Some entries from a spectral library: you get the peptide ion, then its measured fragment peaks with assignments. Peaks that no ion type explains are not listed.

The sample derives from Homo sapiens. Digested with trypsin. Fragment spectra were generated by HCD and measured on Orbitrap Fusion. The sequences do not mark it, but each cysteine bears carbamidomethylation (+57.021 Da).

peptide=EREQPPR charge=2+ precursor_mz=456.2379
[175.12,58] "y1"
[255.15,26] "y2-NH3"
[269.12,18] "b2-NH3"
[286.15,23] "b2"
[352.20,27] "y3-NH3"
[369.23,84] "y3"
[383.21,35] "y6-NH3 2+"
[391.72,78] "y6 2+"
[415.20,19] "b3"
[447.23,100] "precursor-H2O 2+"
[447.73,55] "precursor-NH3 2+"
[497.29,30] "y4"
[543.25,86] "b4"
[626.33,52] "y5"
Est. probability: 99%

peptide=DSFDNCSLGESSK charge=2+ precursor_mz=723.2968
[120.08,97] "imm F"
[130.09,15] "y1-NH3"
[234.15,20] "y2"
[321.18,27] "y3"
[507.24,100] "y5"
[707.36,77] "y7"
[867.39,56] "y8"
[981.44,46] "y9"
[1096.45,85] "y10"
Est. probability: 99%

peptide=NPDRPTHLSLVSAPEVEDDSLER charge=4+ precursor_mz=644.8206
[175.12,22] "y1"
[199.11,15] "int PT"
[201.12,9] "int LS"
[227.10,40] "int PE"
[229.12,13] "int EV"
[304.16,11] "y2"
[326.17,7] "int PEV"
[409.69,7] "b7 2+"
[417.25,9] "y3"
[466.24,18] "b8 2+"
[500.75,22] "b9-H2O 2+"
[504.28,49] "y4"
[509.76,58] "b9 2+"
[557.30,45] "b10-H2O 2+"
[566.30,44] "b10 2+"
[594.77,14] "y10 2+"
[615.83,43] "b11 2+"
[619.31,34] "y5"
[650.34,91] "b12-H2O 2+"
[659.35,25] "b12 2+"
[685.87,50] "b13-H2O 2+"
[694.87,24] "b13 2+"
[695.37,28] "b13 2+ isotope"
[734.33,73] "y6"
[807.91,25] "b15 2+"
[808.41,36] "b15 2+ isotope"
[818.40,11] "b7"
[845.36,22] "y7-H2O"
[863.37,100] "y7"
[931.47,10] "b8"
[962.44,45] "y8"
[1073.47,10] "y9-H2O"
[1091.48,14] "y9"
Est. probability: 99%

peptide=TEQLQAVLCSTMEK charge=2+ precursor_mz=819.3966
[129.10,28] "y1-H2O"
[147.11,22] "y1"
[203.10,17] "a2"
[213.09,19] "b2-H2O"
[231.10,30] "b2"
[359.16,59] "b3"
[595.28,28] "y5"
[755.30,56] "y6"
[868.39,75] "y7"
[967.46,58] "y8"
[1038.49,100] "y9"
[1149.52,38] "y10-NH3"
[1166.56,48] "y10"
[1279.63,27] "y11"
Est. probability: 99%

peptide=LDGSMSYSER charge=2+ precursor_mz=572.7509
[136.08,12] "imm Y"
[175.12,21] "y1"
[201.12,26] "a2"
[229.12,23] "b2"
[286.14,7] "b3"
[391.19,9] "y3"
[554.26,24] "y4"
[641.29,53] "y5"
[772.33,39] "y6"
[859.36,19] "y7"
[898.37,7] "y8-H2O"
[899.36,10] "y8-NH3"
[916.38,100] "y8"
[1013.41,9] "y9-H2O"
[1014.38,9] "y9-NH3"
[1031.41,60] "y9"
Est. probability: 99%